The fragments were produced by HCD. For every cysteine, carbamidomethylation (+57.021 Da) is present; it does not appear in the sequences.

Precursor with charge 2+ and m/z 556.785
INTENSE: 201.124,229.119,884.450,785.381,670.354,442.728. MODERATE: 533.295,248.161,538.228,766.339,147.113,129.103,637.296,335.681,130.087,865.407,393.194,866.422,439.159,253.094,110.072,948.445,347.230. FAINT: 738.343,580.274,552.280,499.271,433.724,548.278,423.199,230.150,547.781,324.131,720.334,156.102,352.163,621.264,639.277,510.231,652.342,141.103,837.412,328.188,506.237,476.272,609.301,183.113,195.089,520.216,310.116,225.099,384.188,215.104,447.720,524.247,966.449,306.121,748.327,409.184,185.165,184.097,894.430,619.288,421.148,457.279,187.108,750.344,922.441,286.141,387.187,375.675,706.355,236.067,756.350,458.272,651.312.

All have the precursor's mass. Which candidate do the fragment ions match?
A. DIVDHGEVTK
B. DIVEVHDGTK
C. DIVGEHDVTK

Answer A: DIVDHGEVTK.

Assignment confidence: 0.99
What each peak is:
201.124	a2
229.119	b2
884.450	y8
785.381	y7
670.354	y6
442.728	y8²⁺
533.295	y5
248.161	y2
766.339	b7
147.113	y1
129.103	y1-H2O
637.296	b6
335.681	y6²⁺
130.087	y1-NH3
865.407	b8
393.194	y7²⁺
439.159	internal DHGE
253.094	internal DH
110.072	imm H
948.445	b9-H2O
347.230	y3
738.343	a7
580.274	b5
552.280	a5
499.271	y9²⁺
433.724	y8-H2O²⁺
548.278	p-H2O²⁺ M+1
423.199	internal HGEV
230.150	y2-H2O
547.781	p-H2O²⁺
324.131	internal HGE
352.163	internal VDH
652.342	y6-H2O
837.412	a8
328.188	b3
476.272	y4
609.301	a6
195.089	internal HG
310.116	internal DHG
225.099	internal DH-CO
384.188	y7-H2O²⁺
215.104	internal VD
966.449	b9
306.121	internal HGE-H2O
748.327	b7-H2O
409.184	internal VDHG
619.288	b6-H2O
187.108	internal VD-CO
286.141	internal GEV
387.187	internal GEVT